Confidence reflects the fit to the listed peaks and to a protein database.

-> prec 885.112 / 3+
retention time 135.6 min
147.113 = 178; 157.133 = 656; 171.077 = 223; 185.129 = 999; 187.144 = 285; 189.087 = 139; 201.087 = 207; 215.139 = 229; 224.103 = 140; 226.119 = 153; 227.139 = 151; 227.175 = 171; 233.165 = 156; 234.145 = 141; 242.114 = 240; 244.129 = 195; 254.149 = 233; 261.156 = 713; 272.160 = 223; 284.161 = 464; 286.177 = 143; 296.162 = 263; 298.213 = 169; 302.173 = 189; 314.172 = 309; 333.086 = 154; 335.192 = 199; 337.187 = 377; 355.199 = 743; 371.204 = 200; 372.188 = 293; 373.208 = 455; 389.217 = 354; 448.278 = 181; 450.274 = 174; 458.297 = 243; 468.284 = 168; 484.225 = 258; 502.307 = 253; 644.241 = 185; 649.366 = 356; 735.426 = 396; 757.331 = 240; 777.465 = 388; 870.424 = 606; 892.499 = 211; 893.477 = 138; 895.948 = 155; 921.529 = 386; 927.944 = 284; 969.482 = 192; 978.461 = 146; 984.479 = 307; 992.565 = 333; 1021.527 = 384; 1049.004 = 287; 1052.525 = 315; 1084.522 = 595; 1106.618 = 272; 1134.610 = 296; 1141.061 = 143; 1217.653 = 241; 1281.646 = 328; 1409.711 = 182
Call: LASTLAELDGC[Carbamidomethyl]LQM[Oxidation]LEDKFLQNK
Certainty: 0.99
Calculated mass: 2652.3139 Da
Matched intensity: 72%
Backbone bonds with an ion: 19 of 22
Protein match: glutathione transferase (Gstt3, A0A8I6GKZ0)
Position in protein: 190-212
Peak assignments:
m/z 147.113: y1
m/z 157.133: a2
m/z 171.077: int. ST-H2O
m/z 185.129: b2
m/z 187.144: int. TL-CO
m/z 189.087: int. ST
m/z 201.087: int. AE
m/z 215.139: int. TL
m/z 244.129: y2-NH3
m/z 254.149: b3-H2O
m/z 261.156: y2
m/z 272.160: b3
m/z 284.161: int. STL-H2O
m/z 286.177: int. TLA
m/z 296.162: int. LAE-H2O
m/z 302.173: int. STL
m/z 314.172: int. LAE
m/z 333.086: int. DGC[Carbamidomethyl]
m/z 355.199: b4-H2O
m/z 371.204: y3-H2O
m/z 372.188: y3-NH3
m/z 373.208: b4
m/z 389.217: y3
m/z 468.284: b5-H2O
m/z 502.307: y4
m/z 649.366: y5
m/z 777.465: y6
m/z 870.424: y14^2
m/z 892.499: y7
m/z 927.944: y15^2
m/z 984.479: y16^2
m/z 1021.527: y8
m/z 1049.004: y17^2
m/z 1052.525: y18-CH4SO^2
m/z 1084.522: y18^2
m/z 1134.610: y9
m/z 1141.061: y19^2
m/z 1217.653: y10-CH4SO
m/z 1281.646: y10
m/z 1409.711: y11

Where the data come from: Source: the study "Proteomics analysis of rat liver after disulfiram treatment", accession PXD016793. Biological source: Rattus norvegicus. Experimental condition: strain: Sprague-Dawley; material: liver; treatment: disulfiram; dose: 100 mg/kg body weight; medium: standard diet; time: 12 weeks. The digesting enzyme was trypsin. Instrument and fragmentation method: Q Exactive, HCD.